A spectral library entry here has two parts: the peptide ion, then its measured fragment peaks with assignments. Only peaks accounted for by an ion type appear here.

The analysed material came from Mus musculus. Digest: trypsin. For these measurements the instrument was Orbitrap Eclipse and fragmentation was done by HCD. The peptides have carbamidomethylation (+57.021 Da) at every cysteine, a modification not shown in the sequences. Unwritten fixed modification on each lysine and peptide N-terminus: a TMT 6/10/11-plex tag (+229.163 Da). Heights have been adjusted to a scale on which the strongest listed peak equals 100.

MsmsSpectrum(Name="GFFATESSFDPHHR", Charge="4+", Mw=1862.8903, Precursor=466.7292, peakList={110.071: (29, "H immonium"), 120.081: (83, "F immonium"), 147.076: (5, "internal SS-CO"), 158.092: (3, "y1-NH3"), 175.071: (5, "internal SS"), 175.119: (38, "y1"), 185.092: (5, "internal DP-CO"), 203.103: (16, "internal TE-CO"), 207.113: (16, "internal SF-CO"), 207.124: (7, "internal PH-CO"), 213.087: (5, "internal DP"), 225.122: (23, "y3 2+"), 230.170: (20, "tag ion"), 231.098: (8, "internal TE"), 235.108: (6, "internal SF"), 235.119: (23, "internal PH"), 259.197: (8, "a1"), 263.103: (7, "internal FD"), 273.648: (28, "y4 2+"), 275.125: (8, "internal HH"), 287.192: (36, "b1"), 294.167: (4, "y2-H2O"), 295.151: (14, "y2-NH3"), 312.178: (43, "y2"), 350.135: (4, "internal SFD"), 372.178: (5, "internal PHH"), 406.265: (51, "a2"), 432.210: (6, "y3-NH3"), 434.260: (98, "b2"), 449.237: (31, "y3"), 529.263: (9, "y4-NH3"), 546.289: (100, "y4"), 553.334: (40, "a3"), 581.328: (77, "b3"), 624.371: (9, "a4"), 652.366: (28, "b4"), 661.317: (7, "y5"), 735.403: (10, "b5-H2O"), 753.413: (4, "b5"), 808.385: (4, "y6"), 895.416: (4, "y7"), 982.447: (4, "y8")})
Posterior probability: 99%